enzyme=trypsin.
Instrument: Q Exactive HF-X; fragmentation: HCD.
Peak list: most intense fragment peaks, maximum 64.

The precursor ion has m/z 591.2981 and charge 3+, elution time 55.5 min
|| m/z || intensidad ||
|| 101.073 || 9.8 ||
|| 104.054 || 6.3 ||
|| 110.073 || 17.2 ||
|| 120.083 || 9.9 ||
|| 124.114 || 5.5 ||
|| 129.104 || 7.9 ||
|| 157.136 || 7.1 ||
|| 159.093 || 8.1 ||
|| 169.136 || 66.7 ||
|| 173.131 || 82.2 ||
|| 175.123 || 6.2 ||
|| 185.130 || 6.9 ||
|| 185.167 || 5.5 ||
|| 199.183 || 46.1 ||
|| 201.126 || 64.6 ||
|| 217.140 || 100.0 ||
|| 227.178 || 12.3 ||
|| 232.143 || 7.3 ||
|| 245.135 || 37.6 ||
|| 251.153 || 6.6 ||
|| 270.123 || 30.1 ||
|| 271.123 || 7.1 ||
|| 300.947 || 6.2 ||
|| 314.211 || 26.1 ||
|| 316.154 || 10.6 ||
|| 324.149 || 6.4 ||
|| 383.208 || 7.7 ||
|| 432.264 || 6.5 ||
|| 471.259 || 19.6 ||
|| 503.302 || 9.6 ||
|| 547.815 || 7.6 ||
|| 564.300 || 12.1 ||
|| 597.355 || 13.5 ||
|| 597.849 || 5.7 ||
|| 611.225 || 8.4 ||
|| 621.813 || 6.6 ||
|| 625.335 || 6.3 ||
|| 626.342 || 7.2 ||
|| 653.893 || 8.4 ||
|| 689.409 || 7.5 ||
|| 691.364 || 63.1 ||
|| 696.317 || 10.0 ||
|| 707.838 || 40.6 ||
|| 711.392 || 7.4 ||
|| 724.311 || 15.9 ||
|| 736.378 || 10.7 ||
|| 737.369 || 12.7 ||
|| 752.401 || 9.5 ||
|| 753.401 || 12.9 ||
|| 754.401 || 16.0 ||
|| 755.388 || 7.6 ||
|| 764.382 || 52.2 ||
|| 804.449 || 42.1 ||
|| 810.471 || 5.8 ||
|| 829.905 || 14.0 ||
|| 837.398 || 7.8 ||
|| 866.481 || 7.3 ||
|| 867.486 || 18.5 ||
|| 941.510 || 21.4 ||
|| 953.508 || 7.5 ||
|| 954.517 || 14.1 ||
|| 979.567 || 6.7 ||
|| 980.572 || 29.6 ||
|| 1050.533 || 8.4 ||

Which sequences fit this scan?
IMIGDDWHLGMASIGR
Est. probability: 0.99

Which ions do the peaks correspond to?
| m/z | ion |
|---|---|
| 104.054 | imm. M |
| 110.073 | imm. H |
| 159.093 | imm. W |
| 175.123 | y1 |
| 217.140 | a2 |
| 232.143 | y2 |
| 245.135 | b2 |
| 432.264 | y4 |
| 471.259 | y9++ |
| 503.302 | y5 |
| 564.300 | y10++ |
| 621.813 | y11++ |
| 691.364 | y7 |
| 707.838 | y13++ |
| 764.382 | y14++ |
| 804.449 | y8 |
| 829.905 | y15++ |
| 941.510 | y9 |

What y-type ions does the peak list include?
y1, y2, y4, y5, y7, y8, y9, y10, y11, y13, y14 and y15.

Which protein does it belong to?
Riboflavin biosynthesis protein (ribF, A0AB35FX49, Leuconostoc gelidum), residues 234 to 249; it is shared, with other genes numbering 2.